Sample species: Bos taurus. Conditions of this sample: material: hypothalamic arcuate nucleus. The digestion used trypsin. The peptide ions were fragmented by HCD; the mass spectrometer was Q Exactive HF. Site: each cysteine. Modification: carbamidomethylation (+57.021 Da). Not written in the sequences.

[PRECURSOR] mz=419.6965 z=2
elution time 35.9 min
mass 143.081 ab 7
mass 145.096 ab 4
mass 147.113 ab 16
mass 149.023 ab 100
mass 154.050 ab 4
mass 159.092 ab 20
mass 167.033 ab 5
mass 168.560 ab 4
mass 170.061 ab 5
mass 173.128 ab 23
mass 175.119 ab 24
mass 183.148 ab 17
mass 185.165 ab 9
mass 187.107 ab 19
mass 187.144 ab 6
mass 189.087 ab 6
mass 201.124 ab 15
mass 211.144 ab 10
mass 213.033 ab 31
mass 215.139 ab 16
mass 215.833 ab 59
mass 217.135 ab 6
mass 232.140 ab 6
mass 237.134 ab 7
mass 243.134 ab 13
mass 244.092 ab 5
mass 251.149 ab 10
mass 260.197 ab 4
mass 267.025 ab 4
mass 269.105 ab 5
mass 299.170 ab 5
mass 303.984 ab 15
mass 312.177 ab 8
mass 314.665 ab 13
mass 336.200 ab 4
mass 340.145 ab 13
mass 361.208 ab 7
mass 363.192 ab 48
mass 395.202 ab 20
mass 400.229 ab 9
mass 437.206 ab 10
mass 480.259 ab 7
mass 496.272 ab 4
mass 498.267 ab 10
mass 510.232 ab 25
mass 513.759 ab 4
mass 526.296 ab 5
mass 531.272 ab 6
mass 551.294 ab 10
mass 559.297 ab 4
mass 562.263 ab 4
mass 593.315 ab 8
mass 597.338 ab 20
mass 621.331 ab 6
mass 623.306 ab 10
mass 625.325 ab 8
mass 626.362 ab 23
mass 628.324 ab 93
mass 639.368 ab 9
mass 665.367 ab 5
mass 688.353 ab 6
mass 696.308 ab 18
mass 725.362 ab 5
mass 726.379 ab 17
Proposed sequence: AAWDYGR 0.90
Mods: none; Monoisotopic mass: 837.3770 Da; Explained intensity: 14%; Bonds covered: 5 of 6; Organism: Bos taurus; Precursor neutral mass: 837.378 Da; Order not fixed by the main ion series: none
Ion assignments:
510.232  y4
175.119  y1
159.092  immonium W
395.202  y3
696.308  y5
340.145  y5-NH3^2+
143.081  b2
232.140  y2